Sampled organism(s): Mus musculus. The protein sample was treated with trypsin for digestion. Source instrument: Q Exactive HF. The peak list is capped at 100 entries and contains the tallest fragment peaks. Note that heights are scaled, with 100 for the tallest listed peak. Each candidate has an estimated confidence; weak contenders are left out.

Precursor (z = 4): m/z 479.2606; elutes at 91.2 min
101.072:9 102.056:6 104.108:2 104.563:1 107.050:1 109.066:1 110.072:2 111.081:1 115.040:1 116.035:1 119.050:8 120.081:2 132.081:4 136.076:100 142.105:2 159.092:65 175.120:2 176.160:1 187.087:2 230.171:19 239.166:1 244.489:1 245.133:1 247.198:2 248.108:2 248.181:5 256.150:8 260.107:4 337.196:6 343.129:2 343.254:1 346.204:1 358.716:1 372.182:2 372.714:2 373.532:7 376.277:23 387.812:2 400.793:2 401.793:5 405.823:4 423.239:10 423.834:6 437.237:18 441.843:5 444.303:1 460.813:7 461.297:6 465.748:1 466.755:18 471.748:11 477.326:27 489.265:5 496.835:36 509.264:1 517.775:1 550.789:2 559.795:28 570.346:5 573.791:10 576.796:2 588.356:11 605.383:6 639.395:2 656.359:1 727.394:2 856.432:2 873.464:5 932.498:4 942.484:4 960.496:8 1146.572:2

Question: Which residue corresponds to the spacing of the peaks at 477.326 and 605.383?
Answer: Subtraction gives 128.057, which matches the residue mass of glutamine (Q) (128.059).

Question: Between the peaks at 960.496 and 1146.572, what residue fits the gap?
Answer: Taking the difference yields 186.076, in agreement with tryptophan (W), residue mass 186.079.

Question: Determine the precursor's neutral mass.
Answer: By the relation M = (m/z − 1.00728) × 4, M is 1913.013 Da.

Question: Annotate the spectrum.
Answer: 136.076 (imm. Y); 159.092 (imm. W); 477.326 (y(2)); 376.277 (y(1)); 230.171 (cleaved tag); 437.237 (b(6)²⁺); 471.748 (b(7)-H2O²⁺); 588.356 (y(3)-NH3); 573.791 (b(8)²⁺); 101.072 (imm. Q); 960.496 (b(7)); 337.196 (b(4)²⁺); 605.383 (y(3)); 102.056 (imm. E); 873.464 (b(6)); 932.498 (a(7)); 942.484 (b(7)-H2O); 576.796 (y(7)-H2O²⁺); 856.432 (b(6)-NH3); 1146.572 (b(8)); 372.714 (b(5)²⁺); 727.394 (b(5)-NH3); 656.359 (b(4)-NH3); 239.166 (y(2)²⁺)

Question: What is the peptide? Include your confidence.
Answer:
1. (+229.16)-SRAEAESWYQTK(+229.16) (confidence 0.99)

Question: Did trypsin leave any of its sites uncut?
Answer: missed=1; after R2.

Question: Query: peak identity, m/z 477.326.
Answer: The peak at m/z 477.326 is assigned to y(2), which represents the last 2 residues (TK), charge 1+.

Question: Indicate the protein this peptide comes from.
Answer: Keratin, type II cytoskeletal 75 (Krt75, Q8BGZ7), residues 335 to 346 (not unique: other genes encoding it, 6).

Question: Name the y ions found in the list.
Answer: y1, y2 and y3.